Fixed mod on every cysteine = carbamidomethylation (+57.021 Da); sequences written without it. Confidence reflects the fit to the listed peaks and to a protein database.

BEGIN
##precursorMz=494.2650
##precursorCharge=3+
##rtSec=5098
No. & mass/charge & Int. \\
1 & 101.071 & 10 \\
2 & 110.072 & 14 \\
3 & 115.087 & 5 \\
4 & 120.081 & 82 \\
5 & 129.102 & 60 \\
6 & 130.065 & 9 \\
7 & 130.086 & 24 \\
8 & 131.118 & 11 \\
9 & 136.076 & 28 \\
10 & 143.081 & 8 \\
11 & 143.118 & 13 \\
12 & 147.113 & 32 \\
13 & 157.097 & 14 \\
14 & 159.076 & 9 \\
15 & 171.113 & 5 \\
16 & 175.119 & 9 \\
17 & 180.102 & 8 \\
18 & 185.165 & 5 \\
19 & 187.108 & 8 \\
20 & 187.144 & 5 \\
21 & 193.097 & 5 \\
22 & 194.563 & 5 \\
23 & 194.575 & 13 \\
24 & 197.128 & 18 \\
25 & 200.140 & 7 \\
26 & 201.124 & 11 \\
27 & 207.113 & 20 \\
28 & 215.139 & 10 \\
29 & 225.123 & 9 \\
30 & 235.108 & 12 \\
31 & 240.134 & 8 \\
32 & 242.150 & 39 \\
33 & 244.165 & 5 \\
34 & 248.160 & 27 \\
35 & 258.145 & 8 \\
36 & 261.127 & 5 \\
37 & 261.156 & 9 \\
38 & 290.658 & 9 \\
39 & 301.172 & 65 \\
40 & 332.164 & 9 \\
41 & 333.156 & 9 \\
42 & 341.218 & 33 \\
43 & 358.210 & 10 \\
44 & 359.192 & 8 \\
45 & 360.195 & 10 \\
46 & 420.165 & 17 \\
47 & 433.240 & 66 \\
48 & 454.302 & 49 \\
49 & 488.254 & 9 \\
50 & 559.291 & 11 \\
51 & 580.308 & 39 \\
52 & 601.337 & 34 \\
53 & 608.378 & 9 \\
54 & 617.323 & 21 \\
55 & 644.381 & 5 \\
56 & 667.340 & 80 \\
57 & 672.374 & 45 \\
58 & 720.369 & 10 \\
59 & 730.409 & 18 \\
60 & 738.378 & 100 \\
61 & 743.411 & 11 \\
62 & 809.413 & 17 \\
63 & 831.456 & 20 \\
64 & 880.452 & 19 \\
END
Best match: IQVLM[Oxidation]AAASFGQTK
Reliability: 99%
PTMs: oxidation on M5
Precursor error: -1.6 ppm
Intensity explained: 71%
Cleavages seen: 11 of 13
Protein match: Platelet-activating factor acetylhydrolase (PLA2G7, Q13093)
Position in protein: 42-55
Neutral mass: 1479.773 Da
Residues whose order the peaks leave open: I1-Q2, G11-Q12
Matched peaks: {"y7": 738.378, "imm(F)": 120.081, "y6": 667.340, "y4": 433.240, "y1-18": 129.102, "b4": 454.302, "b6": 672.374, "y5": 580.308, "b2": 242.150, "b5": 601.337, "b3": 341.218, "y1": 147.113, "y2": 248.160, "y1-17": 130.086, "int SF-28": 207.113, "y9": 880.452, "y8": 809.413, "int SF": 235.108, "b7": 743.411, "y7-18": 720.369, "y3-18": 358.210, "int VLM[Oxidation]": 360.195, "imm(Q)": 101.071, "int FGQ": 333.156, "b2-17": 225.123, "b6-64": 608.378, "int AS": 159.076, "y5^2": 290.658, "int LM[Oxidation]A": 332.164, "int QVLM[Oxidation]": 488.254, "int AA": 143.081, "y3-17^2": 180.102, "y3-17": 359.192, "int LM[Oxidation]": 261.127, "a6": 644.381, "int AA-28": 115.087}

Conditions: Sample species: Homo sapiens. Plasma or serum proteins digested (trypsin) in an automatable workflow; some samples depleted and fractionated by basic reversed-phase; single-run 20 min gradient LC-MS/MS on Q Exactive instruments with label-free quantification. Experimental condition: extract: depleted plasma, basic reversed-phase peptide fraction; fraction: 7. The proteins were cleaved with trypsin. These are HCD spectra.